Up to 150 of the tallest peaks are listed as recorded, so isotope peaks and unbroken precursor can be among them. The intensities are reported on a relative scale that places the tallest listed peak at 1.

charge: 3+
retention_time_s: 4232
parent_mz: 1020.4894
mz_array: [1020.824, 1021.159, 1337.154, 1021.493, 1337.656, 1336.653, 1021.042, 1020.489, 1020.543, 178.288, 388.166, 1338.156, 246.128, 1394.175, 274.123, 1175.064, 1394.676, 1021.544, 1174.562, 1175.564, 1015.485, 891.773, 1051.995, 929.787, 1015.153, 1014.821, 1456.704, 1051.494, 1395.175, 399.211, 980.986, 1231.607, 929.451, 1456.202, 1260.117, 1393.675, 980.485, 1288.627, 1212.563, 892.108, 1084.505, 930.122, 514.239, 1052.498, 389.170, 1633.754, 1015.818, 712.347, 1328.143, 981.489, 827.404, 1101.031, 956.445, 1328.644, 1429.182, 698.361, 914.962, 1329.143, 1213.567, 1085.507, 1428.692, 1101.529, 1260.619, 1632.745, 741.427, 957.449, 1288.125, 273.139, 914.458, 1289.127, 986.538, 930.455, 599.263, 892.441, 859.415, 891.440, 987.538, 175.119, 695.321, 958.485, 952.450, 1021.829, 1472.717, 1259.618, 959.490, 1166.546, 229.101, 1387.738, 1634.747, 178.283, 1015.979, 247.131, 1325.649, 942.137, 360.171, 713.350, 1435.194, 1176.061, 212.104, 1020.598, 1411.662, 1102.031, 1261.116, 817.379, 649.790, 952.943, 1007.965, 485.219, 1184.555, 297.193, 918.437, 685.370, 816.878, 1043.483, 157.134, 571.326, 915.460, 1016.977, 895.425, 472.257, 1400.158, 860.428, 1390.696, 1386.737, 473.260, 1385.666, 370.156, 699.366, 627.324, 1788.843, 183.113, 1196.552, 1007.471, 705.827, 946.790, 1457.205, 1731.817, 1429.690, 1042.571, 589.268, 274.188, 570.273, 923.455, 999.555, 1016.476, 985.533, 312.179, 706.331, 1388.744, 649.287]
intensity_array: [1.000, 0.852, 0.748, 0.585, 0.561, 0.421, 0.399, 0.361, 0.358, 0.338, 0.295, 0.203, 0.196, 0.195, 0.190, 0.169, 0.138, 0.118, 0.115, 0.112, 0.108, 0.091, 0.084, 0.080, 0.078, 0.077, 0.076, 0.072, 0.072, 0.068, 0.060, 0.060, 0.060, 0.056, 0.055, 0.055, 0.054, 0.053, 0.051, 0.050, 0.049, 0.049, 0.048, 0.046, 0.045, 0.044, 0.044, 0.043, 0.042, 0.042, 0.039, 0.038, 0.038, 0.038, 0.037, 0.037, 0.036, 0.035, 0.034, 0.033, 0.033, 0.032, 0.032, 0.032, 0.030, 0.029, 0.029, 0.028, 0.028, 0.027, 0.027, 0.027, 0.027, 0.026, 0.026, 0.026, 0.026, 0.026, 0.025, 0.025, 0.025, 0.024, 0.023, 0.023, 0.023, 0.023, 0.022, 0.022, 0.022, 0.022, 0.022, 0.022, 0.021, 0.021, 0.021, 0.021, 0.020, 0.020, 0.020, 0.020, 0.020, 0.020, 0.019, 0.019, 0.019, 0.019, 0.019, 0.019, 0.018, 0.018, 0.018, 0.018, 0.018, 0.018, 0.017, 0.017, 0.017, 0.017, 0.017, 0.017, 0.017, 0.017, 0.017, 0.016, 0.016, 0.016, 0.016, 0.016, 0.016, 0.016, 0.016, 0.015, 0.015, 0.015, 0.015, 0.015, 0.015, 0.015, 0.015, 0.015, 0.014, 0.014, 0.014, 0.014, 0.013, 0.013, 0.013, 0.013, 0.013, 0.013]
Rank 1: C(cam)LNPGGIFVAQNGVC(cam)FLQQEEAIDSHR [firm, 99%]
Modifications: carbamidomethylation on C1 and carbamidomethylation on C15
Molecular formula: C131H203N39O42S2
Calculated mass: 3058.4389 Da
Intensity explained: 72%
Bonds covered: 23 of 26
From protein: Polyamine aminopropyltransferase (speE, P66834)
Protein's organism: Escherichia coli
Neutral mass: 3058.446 Da
Order not fixed by the main ion series: C1-L2, A10-N12
Peaks accounted for: 1020.824 -> parent^3+i | 1021.159 -> parent^3+2i | 1337.154 -> y24^2+i | 1021.493 -> parent^3+3i | 1337.656 -> y24^2+2i | 1336.653 -> y24^2 | 1020.489 -> parent^3 | 388.166 -> b3 | 1338.156 -> y24^2+3i | 246.128 -> a2 | 274.123 -> b2 | 1175.064 -> y20^2+i | 1174.562 -> y20^2 | 1175.564 -> y20^2+2i | 1015.485 -> parent-17^3+2i | 1051.995 -> y18^2+i | 929.787 -> y25^3+i | 1015.153 -> parent-17^3+i | 1014.821 -> parent-17^3 | 1051.494 -> y18^2 | 399.211 -> y3 | 929.451 -> y25^3 | 1260.117 -> y22^2+i | 1393.675 -> y25^2 | 1288.627 -> y23^2+i | 1212.563 -> y10 | 1084.505 -> y9 | 930.122 -> y25^3+2i | 514.239 -> y4 | 1052.498 -> y18^2+2i | 389.170 -> b3+i | 1633.754 -> y13+i | 1015.818 -> parent-17^3+3i | 712.347 -> b7 | 1328.143 -> y24-17^2 | 827.404 -> y7 | 1101.031 -> y19^2 | 956.445 -> y8 | 1328.644 -> y24-17^2+i | 698.361 -> y6 | 1329.143 -> y24-17^2+2i | 1213.567 -> y10+i | 1085.507 -> y9+i | 1101.529 -> y19^2+i | 1260.619 -> y22^2+2i | 1632.745 -> y13 | 957.449 -> y8+i | 1288.125 -> y23^2 | 1289.127 -> y23^2+2i | 930.455 -> y25^3+3i | 599.263 -> b6 | 859.415 -> b8 | 891.440 -> y24^3 | 175.119 -> y1 | 695.321 -> b7-17 | 958.485 -> b9 | 1472.717 -> y12 | 1259.618 -> y22^2 | 959.490 -> b9+i | 1634.747 -> y13+2i | 247.131 -> a2+i | 1325.649 -> y11 | 360.171 -> a3 | 713.350 -> b7+i | 1176.061 -> y20^2+3i | 212.104 -> internal-NP | 1102.031 -> y19^2+2i | 1261.116 -> y22^2+3i | 817.379 -> y13^2+i | 1007.965 -> y17-17^2+i | 485.219 -> b4 | 816.878 -> y13^2 | 571.326 -> internal-PGGIFV | 472.257 -> internal-PGGIF | 370.156 -> b3-18 | 699.366 -> y6+i | 627.324 -> y5 | 1788.843 -> y15 | 1007.471 -> y17-17^2 | 1731.817 -> y14 | 312.179 -> y2

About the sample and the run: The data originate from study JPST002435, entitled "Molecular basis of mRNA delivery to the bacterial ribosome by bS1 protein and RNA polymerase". The sample under study is from Escherichia coli. Sample details: fraction: peptide SEC fraction 7. The protein sample was treated with trypsin for digestion. The fragmentation method was HCD, and the measurements were made on Orbitrap Fusion Lumos.